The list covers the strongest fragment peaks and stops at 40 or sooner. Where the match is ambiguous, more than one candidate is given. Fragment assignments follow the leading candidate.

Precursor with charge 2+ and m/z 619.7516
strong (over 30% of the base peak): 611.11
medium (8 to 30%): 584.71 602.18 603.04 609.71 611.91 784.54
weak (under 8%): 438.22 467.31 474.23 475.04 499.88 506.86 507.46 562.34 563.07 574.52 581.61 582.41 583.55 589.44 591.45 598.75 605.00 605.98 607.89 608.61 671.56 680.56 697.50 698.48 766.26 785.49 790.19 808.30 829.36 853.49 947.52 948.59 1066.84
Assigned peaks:
mz,ion
438.22,b3-NH3
467.31,y3
582.41,y4
611.11,prec-H2O++
697.50,y5
698.48,y5 M+1
784.54,y6
785.49,y6 M+1
947.52,y7
948.59,y7 M+1
Ranking:
1. QYYSDDYER: 0.99
Elemental formula: C54H71N13O21
Calculated monoisotopic mass: 1237.4887 Da
Precursor error: -0.1 ppm
Cleavages seen: 5 of 8
Source protein: 2-oxoglutarate dehydrogenase, mitochondrial (SELMODRAFT_152569, D8S4X1)
Position in protein: 333-341
Species: Selaginella moellendorffii
Observed mass: 1237.489 Da

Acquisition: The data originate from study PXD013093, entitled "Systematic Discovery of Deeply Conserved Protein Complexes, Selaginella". Taxonomy: Selaginella moellendorffii. Experimental condition: run type: fraction series; material: green tissue; extract: native protein extract, size exclusion chromatography; fraction: SEC fraction 05. The digest was prepared with trypsin. Spectrometer: Orbitrap Fusion Lumos. Low-resolution MS/MS; allow 0.5 m/z on fragment masses.